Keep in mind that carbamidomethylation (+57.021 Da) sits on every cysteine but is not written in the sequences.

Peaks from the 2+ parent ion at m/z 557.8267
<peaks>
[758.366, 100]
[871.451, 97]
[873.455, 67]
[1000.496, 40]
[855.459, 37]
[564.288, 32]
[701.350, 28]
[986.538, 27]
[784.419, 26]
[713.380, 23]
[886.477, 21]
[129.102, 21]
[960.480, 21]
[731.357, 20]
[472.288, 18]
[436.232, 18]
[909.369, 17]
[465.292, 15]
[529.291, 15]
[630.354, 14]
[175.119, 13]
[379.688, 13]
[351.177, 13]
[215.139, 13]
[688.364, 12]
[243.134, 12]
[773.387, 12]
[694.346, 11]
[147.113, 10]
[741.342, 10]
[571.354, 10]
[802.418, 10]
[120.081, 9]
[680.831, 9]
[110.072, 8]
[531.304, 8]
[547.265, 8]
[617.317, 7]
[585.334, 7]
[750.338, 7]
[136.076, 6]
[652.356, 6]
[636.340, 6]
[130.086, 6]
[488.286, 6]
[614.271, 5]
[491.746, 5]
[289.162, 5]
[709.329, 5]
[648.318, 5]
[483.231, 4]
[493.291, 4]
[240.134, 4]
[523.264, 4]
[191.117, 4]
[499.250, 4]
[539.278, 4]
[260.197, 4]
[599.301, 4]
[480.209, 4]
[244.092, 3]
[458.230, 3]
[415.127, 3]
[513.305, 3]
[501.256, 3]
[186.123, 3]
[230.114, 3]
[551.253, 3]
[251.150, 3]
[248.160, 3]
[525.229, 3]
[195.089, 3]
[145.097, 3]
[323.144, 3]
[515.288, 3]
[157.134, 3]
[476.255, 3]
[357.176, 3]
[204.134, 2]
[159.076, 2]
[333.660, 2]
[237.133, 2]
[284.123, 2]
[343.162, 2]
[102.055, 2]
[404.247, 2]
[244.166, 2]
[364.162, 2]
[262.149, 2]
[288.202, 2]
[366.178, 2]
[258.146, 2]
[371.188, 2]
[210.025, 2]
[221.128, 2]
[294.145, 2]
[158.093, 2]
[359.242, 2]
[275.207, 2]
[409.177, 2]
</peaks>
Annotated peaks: [(147.113, "y1"), (260.197, "y2"), (531.304, "y5"), (873.455, "y8"), (986.538, "y9"), (713.380, "b6"), (784.419, "b7"), (855.459, "b8"), (129.102, "y1-H2O"), (130.086, "y1-NH3"), (513.305, "y5-H2O"), (476.255, "b9-NH3++"), (343.162, "internal DQV"), (357.176, "internal LDQ"), (371.188, "internal VEAA"), (102.055, "imm(E)")]
Top candidate: KLDQVEAAIK - 99%
Molecular formula: C49H87N13O16
Calculated mass: 1113.6394 Da
Mass error: -0.5 ppm
Intensity explained: 23%
Bonds covered: 7 of 9
Order not shown by the fragments: D3-V5

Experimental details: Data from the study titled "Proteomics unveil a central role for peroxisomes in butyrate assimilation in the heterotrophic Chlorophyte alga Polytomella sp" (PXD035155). Source species: Polytomella sp. SAG 198.80. The protease here was trypsin. These spectra were measured on Q Exactive HF.